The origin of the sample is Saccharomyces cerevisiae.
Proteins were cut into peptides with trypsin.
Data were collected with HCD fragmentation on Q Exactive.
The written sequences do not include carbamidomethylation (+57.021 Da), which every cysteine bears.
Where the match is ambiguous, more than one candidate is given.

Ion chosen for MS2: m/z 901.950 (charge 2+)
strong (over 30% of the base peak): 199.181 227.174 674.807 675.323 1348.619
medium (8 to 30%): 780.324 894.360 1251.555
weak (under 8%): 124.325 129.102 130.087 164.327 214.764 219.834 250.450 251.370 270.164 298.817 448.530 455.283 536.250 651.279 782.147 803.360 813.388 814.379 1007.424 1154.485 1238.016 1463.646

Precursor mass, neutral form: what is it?
1801.885 Da. Working: subtract the proton mass 1.00728 from the m/z, then multiply by 2.

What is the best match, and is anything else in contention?
LLIDPPFLNEDCQTK
How sure: 0.99

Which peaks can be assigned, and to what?
- 129.10: y1-H2O
- 130.09: y1-NH3
- 199.18: a2
- 227.17: b2
- 455.28: b4
- 536.25: y4
- 651.28: y5
- 674.81: y11^2+
- 780.32: y6
- 894.36: y7
- 1251.56: y10
- 1348.62: y11
- 1463.65: y12

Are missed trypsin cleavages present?
The peptide contains none.

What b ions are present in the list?
b2 and b4.

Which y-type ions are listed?
y4, y5, y6, y7, y10, y11 and y12.

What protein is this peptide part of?
Protein-lysine N-methyltransferase EFM5 (EFM5, P53200), residues 157 to 171.